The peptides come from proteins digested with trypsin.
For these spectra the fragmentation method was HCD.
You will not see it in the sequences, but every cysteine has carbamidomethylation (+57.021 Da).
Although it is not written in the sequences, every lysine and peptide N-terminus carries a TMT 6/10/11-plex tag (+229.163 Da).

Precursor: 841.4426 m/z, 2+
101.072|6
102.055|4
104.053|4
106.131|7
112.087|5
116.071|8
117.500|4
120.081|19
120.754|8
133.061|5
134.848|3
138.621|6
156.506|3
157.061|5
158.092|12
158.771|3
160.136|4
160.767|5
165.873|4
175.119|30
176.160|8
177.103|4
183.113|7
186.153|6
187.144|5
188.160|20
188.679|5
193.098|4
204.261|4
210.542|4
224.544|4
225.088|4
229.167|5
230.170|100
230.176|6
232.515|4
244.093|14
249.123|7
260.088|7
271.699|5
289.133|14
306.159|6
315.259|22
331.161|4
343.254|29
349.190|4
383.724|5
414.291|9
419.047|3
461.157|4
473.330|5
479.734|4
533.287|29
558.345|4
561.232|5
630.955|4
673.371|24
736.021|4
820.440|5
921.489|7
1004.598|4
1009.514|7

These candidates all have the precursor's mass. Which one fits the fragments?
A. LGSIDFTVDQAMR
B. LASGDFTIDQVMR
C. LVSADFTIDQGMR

B, which is LASGDFTIDQVMR.

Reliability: 99%
Ion assignments: 230.170 [tag ion], 175.119 [y1], 343.254 [b1], 533.287 [y4], 673.371 [b5], 315.259 [a1], 120.081 [Imm-F], 289.133 [y2-NH3], 158.092 [y1-NH3], 414.291 [b2], 260.088 [int. SGD], 921.489 [b7], 1009.514 [y8], 101.072 [Imm-Q], 306.159 [y2], 820.440 [b6], 473.330 [a3], 112.087 [Imm-R-NH3], 558.345 [b4], 104.053 [Imm-M]